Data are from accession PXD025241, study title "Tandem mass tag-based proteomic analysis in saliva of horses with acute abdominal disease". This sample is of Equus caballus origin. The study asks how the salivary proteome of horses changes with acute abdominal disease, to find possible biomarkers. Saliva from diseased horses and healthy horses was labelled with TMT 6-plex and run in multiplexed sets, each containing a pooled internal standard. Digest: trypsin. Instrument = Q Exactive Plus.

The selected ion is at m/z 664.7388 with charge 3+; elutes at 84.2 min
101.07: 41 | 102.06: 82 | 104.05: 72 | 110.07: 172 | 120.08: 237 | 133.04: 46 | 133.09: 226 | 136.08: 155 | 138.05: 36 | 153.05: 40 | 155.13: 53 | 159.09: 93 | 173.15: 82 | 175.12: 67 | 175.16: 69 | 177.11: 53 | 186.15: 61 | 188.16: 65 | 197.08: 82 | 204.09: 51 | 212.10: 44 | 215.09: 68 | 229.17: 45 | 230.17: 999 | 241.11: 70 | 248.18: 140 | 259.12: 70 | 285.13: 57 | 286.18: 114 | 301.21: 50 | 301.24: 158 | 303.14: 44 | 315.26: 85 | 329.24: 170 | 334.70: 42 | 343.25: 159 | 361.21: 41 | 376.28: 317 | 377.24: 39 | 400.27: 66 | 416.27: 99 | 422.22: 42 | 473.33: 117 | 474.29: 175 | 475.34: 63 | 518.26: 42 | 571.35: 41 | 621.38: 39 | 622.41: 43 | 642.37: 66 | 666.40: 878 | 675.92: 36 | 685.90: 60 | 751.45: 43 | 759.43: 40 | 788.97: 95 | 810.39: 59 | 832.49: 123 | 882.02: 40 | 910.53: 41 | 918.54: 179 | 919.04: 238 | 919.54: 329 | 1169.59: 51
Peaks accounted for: 102.06: immonium E, 120.08: immonium F, 230.17: cleaved tag, 301.24: a1, 329.24: b1, 376.28: y1, 416.27: b2, 475.34: y2, 621.38: b7(2+), 622.41: y3, 642.37: b4, 675.92: y7(2+), 685.90: b8(2+), 751.45: y4, 759.43: b9(2+), 788.97: y9(2+), 832.49: y10(2+)
Candidates:
- (tmt)-VSPEIK(tmt)EEFVK(tmt), probability 0.50
- (tmt)-VSPELK(tmt)EEFVK(tmt), probability 0.50
Mass alone cannot separate the I and L versions.
Precursor neutral mass: 1991.195 Da